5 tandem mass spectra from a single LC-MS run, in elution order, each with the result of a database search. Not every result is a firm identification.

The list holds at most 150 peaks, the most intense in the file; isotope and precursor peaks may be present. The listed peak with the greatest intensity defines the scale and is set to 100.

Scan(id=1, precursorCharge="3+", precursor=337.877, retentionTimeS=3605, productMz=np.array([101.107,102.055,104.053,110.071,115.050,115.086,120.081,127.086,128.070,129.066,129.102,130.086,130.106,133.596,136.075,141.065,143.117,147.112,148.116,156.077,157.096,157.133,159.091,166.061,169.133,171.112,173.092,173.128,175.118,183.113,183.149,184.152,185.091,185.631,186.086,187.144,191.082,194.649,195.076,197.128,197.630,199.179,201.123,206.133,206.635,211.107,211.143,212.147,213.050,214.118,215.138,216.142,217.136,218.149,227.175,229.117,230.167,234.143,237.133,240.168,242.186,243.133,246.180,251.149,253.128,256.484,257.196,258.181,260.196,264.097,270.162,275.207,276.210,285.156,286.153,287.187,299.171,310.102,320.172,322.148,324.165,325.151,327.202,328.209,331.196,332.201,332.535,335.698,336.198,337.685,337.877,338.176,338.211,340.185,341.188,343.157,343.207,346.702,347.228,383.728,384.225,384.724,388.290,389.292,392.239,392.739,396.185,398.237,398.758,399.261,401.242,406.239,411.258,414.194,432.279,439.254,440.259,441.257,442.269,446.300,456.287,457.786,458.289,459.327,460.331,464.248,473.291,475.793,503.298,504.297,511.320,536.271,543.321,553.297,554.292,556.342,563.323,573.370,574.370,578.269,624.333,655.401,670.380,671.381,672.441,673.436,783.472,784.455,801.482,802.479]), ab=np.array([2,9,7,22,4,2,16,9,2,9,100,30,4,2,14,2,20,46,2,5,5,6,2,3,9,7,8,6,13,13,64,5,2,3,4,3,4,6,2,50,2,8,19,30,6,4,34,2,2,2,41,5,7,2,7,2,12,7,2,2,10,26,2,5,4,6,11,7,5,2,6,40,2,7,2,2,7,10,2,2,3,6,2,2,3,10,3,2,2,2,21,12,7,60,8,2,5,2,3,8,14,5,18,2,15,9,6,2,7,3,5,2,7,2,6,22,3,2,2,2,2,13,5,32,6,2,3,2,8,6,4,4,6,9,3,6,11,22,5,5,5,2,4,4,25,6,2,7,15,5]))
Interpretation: PLEVNAIKK [99%]
Calculated monoisotopic mass: 1010.6124 Da; Matched intensity: 62%; Measured neutral mass: 1010.609 Da
Interpreted peaks:
129.102  y1-H2O
183.149  a2
340.185  b3
147.112  y1
215.138  int(LE-CO)
275.207  y2
211.143  b2
459.327  y4
130.086  y1-NH3
243.133  int(LE)
672.441  y6
439.254  b4
573.370  y5
337.877  p 3+
201.123  int(EV-CO)
388.290  y3
801.482  y7
392.239  y7-H2O 2+
457.786  y8 2+
230.167  y4 2+
257.196  y2-H2O
242.186  int(IK)
332.201  p-NH3 3+
553.297  b5
392.739  y7-H2O 2+ iso1
102.055  Imm-E
341.188  b3 iso1
411.258  a4
784.455  y7-NH3
338.211  p 3+ iso1
299.171  int(NAI)
285.156  int(VNA)
258.181  y2-NH3
325.151  int(EVN-H2O)
556.342  y5-NH3
194.649  y3 2+
460.331  y4 iso1
624.333  b6
184.152  a2 iso1
458.289  y8 2+ iso1
574.370  y5 iso1
216.142  int(LE-CO) iso1
802.479  y7 iso1
401.242  y7 2+
130.106  y1-H2O iso1
536.271  b5-NH3
211.107  int(EV-H2O)
186.086  int(NA)
440.259  b4 iso1
332.535  p-NH3 3+ iso1
287.187  y5 2+
398.237  int(VNAI)
212.147  b2 iso1
214.118  int(VN)
414.194  int(EVNA)
276.210  y2 iso1
389.292  y3 iso1
229.117  int(EV)
148.116  y1 iso1
328.209  y6-NH3 2+
783.472  y7-H2O
101.107  Imm-K
343.157  int(EVN)

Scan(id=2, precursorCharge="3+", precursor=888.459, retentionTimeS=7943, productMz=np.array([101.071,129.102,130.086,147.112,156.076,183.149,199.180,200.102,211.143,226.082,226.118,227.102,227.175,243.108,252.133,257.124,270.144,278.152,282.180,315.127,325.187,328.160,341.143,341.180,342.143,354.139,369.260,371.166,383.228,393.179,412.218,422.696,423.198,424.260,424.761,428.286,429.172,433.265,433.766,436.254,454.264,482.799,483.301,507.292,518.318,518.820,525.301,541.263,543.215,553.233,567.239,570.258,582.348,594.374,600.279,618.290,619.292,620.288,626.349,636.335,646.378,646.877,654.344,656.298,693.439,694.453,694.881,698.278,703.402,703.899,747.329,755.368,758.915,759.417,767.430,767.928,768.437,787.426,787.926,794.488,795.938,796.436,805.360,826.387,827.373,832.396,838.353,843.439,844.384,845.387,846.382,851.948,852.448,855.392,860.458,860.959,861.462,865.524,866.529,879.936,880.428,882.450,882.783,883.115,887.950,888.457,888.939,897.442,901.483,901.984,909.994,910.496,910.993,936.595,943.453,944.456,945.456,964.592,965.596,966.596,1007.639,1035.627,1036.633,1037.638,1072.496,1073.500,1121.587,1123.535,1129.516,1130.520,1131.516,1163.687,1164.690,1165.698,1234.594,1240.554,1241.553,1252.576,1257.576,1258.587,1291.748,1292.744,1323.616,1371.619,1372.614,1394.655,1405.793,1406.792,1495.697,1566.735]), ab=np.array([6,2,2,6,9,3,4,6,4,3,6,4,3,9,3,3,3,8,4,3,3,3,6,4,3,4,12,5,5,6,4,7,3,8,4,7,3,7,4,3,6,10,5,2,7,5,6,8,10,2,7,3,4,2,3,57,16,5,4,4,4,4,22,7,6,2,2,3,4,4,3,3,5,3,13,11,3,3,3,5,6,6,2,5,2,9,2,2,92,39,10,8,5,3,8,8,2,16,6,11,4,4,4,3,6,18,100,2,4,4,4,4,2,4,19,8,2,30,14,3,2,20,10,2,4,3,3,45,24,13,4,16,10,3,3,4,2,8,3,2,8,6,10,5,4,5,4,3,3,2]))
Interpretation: VLRPQVTAVAQQNQGEVPEPQDMK selected as M+1 [90%]
Calculated monoisotopic mass: 2661.3544 Da; Matched intensity: 66%; Measured neutral mass: 2662.355 Da (M+1 peak)
Interpreted peaks:
844.384  y7
618.290  y5
845.387  y7 iso1
964.592  b9
1129.516  y10
1035.627  b10
943.453  y8
865.524  b8
1163.687  b11
619.292  y5 iso1
965.596  b9 iso1
767.430  b14 2+
1130.520  y10 iso1
369.260  b3
767.928  b14 2+ iso1
1036.633  b10 iso1
1164.690  b11 iso1
482.799  b9 2+
243.108  int(QN)
1291.748  b12
944.456  y8 iso1
424.260  b8-H2O 2+
860.959  b16 2+ iso1
860.458  b16 2+
851.948  b16-NH3 2+
278.152  y2
422.696  y7 2+
567.239  int(PEPQD)
518.318  b10 2+
433.265  b8 2+
795.938  b15 2+
796.436  b15 2+ iso1
200.102  int(AQ)
393.179  y3
101.071  Imm-Q
866.529  b8 iso1
341.143  int(PQD)
693.439  b6
226.118  int(PQ)
147.112  y1
1292.744  b12 iso1
852.448  b16-NH3 2+ iso1
758.915  b14-NH3 2+
1371.619  y12
794.488  b7
483.301  b9 2+ iso1
371.166  int(QQN)
518.820  b10 2+ iso1
1072.496  y9
936.595  a9
910.496  b17 2+ iso1
1131.516  y10 iso2
901.483  b17-NH3 2+
909.994  b17 2+
882.450  p-NH3 3+
882.783  p-NH3 3+ iso1
1372.614  y12 iso1
433.766  b8 2+ iso1
646.378  b12 2+
703.899  b13 2+ iso1
227.102  int(PE)
901.984  b17-NH3 2+ iso1
646.877  b12 2+ iso1
703.402  b13 2+
424.761  b8-H2O 2+ iso1
582.348  b11 2+
1240.554  y11-NH3
1405.793  b13
787.426  b15-NH3 2+
787.926  b15-NH3 2+ iso1
328.160  int(AQQ)
325.187  int(PQV)
966.596  b9 iso2
1257.576  y11
1165.698  b11 iso2
257.124  int(QQ)
429.172  int(NQGE)
759.417  b14-NH3 2+ iso1
600.279  y5-H2O
698.278  int(PEPQDM)
315.127  int(QGE)
342.143  int(PQD) iso1
747.329  y6
1073.500  y9 iso1
1406.792  b13 iso1
423.198  y7 2+ iso1
883.115  p-NH3 3+ iso2
1241.553  y11-NH3 iso1
130.086  y1-NH3
945.456  y8 iso2
129.102  y1-H2O
861.462  b16 2+ iso2
1258.587  y11 iso1
1007.639  a10
1037.638  b10 iso2
594.374  b5
694.881  b13-NH3 2+
805.360  y14-H2O 2+
910.993  b17 2+ iso2

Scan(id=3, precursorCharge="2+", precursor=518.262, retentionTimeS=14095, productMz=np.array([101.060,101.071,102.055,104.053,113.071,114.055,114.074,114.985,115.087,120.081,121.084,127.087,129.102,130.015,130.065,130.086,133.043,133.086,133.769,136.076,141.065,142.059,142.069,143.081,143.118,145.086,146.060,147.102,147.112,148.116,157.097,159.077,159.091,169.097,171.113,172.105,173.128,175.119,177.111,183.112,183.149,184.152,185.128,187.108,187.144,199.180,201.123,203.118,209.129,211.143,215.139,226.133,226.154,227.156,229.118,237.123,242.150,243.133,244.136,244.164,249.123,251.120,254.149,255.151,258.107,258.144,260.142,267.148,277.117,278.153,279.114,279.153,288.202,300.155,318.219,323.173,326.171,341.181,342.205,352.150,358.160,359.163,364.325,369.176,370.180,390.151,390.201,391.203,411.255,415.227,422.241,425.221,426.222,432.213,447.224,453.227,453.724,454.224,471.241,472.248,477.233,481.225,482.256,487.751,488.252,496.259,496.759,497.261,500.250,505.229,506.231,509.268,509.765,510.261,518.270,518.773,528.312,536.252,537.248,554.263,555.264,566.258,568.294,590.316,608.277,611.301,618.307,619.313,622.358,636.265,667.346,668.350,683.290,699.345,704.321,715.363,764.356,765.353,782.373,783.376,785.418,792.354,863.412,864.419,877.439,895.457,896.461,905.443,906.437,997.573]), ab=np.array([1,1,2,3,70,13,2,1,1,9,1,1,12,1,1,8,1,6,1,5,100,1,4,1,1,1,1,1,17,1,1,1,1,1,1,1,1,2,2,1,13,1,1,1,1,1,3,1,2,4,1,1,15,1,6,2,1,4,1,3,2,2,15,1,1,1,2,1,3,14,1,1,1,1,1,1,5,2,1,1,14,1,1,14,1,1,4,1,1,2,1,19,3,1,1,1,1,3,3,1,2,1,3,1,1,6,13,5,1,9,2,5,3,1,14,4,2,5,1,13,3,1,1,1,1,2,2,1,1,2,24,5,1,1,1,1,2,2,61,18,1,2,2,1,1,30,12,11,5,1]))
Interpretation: (+43.01)-PLDIEFMK [80%]; else (+43.01)-PLDLEFMK [20%]
The sequence fits with Ile and with Leu.
Measured neutral mass: 1034.509 Da
Interpreted peaks under the best match:
141.065  b1
113.071  a1
782.373  y6
895.457  y7
667.346  y5
425.221  y3
783.376  y6 iso1
147.112  y1
226.154  a2
254.149  b2
278.153  y2
358.160  int(DIE)
369.176  b3
554.263  y4
129.102  y1-H2O
896.461  y7 iso1
120.081  Imm-F
505.229  int(DIEF)
130.086  y1-NH3
229.118  int(LD)
536.252  y4-H2O
668.350  y5 iso1
390.201  int(IEF)
243.133  int(IE)
142.069  b1 iso1
482.256  b4
201.123  int(LD-CO)
426.222  y3 iso1
277.117  int(EF)
555.264  y4 iso1
104.053  Imm-M
471.241  int(LDIE)
611.301  b5
506.231  int(DIEF) iso1
114.074  a1 iso1
249.123  int(EF-CO)
102.055  Imm-E
260.142  y2-H2O
764.356  y6-H2O
341.181  a3
765.353  y6-H2O iso1
251.120  int(FM-CO)
370.180  b3 iso1
279.114  int(FM)
359.163  int(DIE) iso1
215.139  int(IE-CO)
255.151  b2 iso1
279.153  y2 iso1
227.156  a2 iso1
148.116  y1 iso1
877.439  y7-H2O
121.084  Imm-F iso1
472.248  int(LDIE) iso1
391.203  int(IEF) iso1
244.136  int(IE) iso1

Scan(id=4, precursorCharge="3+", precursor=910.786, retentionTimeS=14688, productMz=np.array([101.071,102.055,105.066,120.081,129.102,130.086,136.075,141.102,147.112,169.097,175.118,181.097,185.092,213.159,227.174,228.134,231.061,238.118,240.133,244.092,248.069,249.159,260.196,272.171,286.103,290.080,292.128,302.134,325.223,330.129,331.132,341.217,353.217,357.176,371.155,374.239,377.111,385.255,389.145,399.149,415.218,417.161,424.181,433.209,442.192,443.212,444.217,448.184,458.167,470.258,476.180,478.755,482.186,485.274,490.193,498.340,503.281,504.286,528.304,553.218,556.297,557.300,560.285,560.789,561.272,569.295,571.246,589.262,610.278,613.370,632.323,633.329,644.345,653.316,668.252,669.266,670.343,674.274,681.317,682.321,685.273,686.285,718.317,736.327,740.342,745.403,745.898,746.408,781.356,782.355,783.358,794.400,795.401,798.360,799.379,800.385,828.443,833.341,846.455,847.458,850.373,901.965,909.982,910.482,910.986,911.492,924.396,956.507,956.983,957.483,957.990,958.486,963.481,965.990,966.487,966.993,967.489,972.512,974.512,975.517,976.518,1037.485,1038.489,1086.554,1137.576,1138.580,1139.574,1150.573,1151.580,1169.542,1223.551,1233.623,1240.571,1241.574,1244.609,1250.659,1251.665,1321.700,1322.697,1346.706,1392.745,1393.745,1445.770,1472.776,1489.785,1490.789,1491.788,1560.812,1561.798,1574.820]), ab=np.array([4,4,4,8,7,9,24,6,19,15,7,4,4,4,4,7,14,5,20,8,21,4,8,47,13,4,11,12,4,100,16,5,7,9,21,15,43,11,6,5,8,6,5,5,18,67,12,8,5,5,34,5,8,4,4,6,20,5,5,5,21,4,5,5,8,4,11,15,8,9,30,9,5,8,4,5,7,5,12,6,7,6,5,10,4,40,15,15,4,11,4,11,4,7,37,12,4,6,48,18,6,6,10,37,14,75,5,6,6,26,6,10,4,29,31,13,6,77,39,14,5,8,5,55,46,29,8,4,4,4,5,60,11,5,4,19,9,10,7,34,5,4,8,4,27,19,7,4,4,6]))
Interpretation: DDVILNEPSADAPAALYQTIEENIK selected as M+1 [90%]
Calculated monoisotopic mass: 2728.3443 Da; Matched intensity: 61%; Measured neutral mass: 2729.336 Da (M+1 peak)
Interpreted peaks:
330.129  b3
443.212  b4
1233.623  y10-NH3
846.455  y7
1137.576  y9
745.403  y6
974.512  y8
799.379  b7
966.487  y18 2+ iso1
632.323  y5
1138.580  y9 iso1
965.990  y18 2+
1489.785  y13
957.483  y8-NH3
136.075  Imm-Y
556.297  b5
371.155  int(PSAD)
240.133  int(APA)
503.281  y4
147.112  y1
1250.659  y10
1490.789  y13 iso1
442.192  int(PSADA)
847.458  y7 iso1
331.132  b3 iso1
169.097  int(AP)
374.239  y3
746.408  y6 iso1
231.061  b2
975.517  y8 iso1
966.993  y18 2+ iso2
302.134  a3
444.217  b4 iso1
800.385  b7 iso1
292.128  int(YQ)
782.355  b7-NH3
1240.571  b12
958.486  y8-NH3 iso1
1321.700  y11
1251.665  y10 iso1
130.086  y1-NH3
633.329  y5 iso1
357.176  int(LNE)
260.196  y2
1139.574  y9 iso2
244.092  int(NE)
415.218  y7-NH3 2+
1037.485  b10-NH3
653.316  b6-NH3
1322.697  y11 iso1
670.343  b6
129.102  y1-H2O
1491.788  y13 iso2
228.134  int(LN)
353.217  int(PAAL)
141.102  int(AP-CO)
956.507  y8-H2O
967.489  y18 2+ iso3
956.983  y18-H2O 2+
341.217  int(ILN)
528.304  a5
1241.574  b12 iso1
560.789  y9-H2O 2+ iso1
478.755  y8-H2O 2+
1038.489  b10-NH3 iso1
976.518  y8 iso2
1392.745  y12
560.285  y9-H2O 2+
504.286  y4 iso1
470.258  int(ILNE)
828.443  y7-H2O
213.159  int(VI)
783.358  b7-NH3 iso1
485.274  y4-H2O
1560.812  y14
557.300  b5 iso1
101.071  Imm-Q
227.174  int(IL)
1393.745  y12 iso1
185.092  int(PS)
102.055  Imm-E
569.295  y9 2+

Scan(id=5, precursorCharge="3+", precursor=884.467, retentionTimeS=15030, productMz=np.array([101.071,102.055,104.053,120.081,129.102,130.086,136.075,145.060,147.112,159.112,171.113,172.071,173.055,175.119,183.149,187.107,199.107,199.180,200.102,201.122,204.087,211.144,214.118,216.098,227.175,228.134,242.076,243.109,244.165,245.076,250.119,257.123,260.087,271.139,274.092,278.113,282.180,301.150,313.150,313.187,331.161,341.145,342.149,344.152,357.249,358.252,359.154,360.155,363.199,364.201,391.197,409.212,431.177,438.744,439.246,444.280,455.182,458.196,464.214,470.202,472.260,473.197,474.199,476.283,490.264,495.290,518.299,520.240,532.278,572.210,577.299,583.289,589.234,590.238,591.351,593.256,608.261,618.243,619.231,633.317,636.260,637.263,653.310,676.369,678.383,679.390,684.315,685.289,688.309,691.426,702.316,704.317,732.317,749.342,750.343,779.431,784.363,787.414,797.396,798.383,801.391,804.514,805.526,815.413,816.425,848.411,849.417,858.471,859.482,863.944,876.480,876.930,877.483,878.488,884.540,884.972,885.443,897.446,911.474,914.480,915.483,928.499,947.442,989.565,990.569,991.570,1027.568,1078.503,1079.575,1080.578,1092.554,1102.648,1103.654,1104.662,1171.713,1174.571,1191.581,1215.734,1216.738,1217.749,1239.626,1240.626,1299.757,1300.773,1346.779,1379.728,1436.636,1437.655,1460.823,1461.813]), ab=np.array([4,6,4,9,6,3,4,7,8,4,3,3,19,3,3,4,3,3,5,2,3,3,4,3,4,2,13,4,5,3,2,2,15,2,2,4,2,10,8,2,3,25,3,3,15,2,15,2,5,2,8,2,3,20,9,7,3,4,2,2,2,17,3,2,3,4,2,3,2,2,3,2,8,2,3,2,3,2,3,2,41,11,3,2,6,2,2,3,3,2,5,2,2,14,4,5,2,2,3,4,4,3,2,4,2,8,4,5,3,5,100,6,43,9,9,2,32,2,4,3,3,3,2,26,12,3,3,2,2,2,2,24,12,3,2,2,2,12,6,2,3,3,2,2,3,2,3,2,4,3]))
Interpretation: (+43.01)-ESVNYLVSQQNMLLIPTSFSPLK [90%]
Calculated monoisotopic mass: 2650.3676 Da; Matched intensity: 73%; Measured neutral mass: 2650.379 Da
Interpreted peaks:
876.480  y8
877.483  y8 iso1
636.260  b5
989.565  y9
341.145  b3-H2O
1102.648  y10
438.744  y8 2+
173.055  b1
473.197  b4
359.154  b3
260.087  b2
357.249  y3
749.342  b6
242.076  b2-H2O
990.569  y9 iso1
1103.654  y10 iso1
1215.734  y11
637.263  b5 iso1
301.150  int(SVN)
439.246  y8 2+ iso1
120.081  Imm-F
878.488  y8 iso2
848.411  b7
147.112  y1
391.197  int(NYL)
145.060  a1
444.280  y4
102.055  Imm-E
1216.738  y11 iso1
129.102  y1-H2O
678.383  y6
779.431  y7
858.471  y8-H2O
750.343  b6 iso1
136.075  Imm-Y
278.113  int(NY)
159.112  int(SV-CO)
458.196  int(SQQN)
495.290  y9 2+
104.053  Imm-M
101.071  Imm-Q
227.175  int(LL)
187.107  int(SV)
849.417  b7 iso1
214.118  int(VN)
1460.823  y13
243.109  int(QN)
474.199  b4 iso1
1346.779  y12
199.180  int(LL-CO)
991.570  y9 iso2
211.144  int(IP)
520.240  int(PTSFS)
1104.662  y10 iso2
342.149  b3-H2O iso1
490.264  int(VNYL)
331.161  a3
183.149  int(IP-CO)
171.113  int(PT-CO)
1436.636  b12
591.351  y5
619.231  b5-NH3
199.107  int(PT)
130.086  y1-NH3
216.098  int(SQ)
859.482  y8-H2O iso1
732.317  b6-NH3
464.214  int(SVNY)
472.260  int(NMLL)
358.252  y3 iso1
1217.749  y11 iso2
250.119  int(NY-CO)
360.155  b3 iso1
257.123  int(QQ)
679.390  y6 iso1

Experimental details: organism=Homo sapiens. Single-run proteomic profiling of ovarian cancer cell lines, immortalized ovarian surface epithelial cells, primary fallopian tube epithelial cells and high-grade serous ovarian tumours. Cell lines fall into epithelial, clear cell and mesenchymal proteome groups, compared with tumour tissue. Conditions of this sample: material: cell line; strain: 59M. The proteins were cleaved with trypsin. Fragmentation | HCD.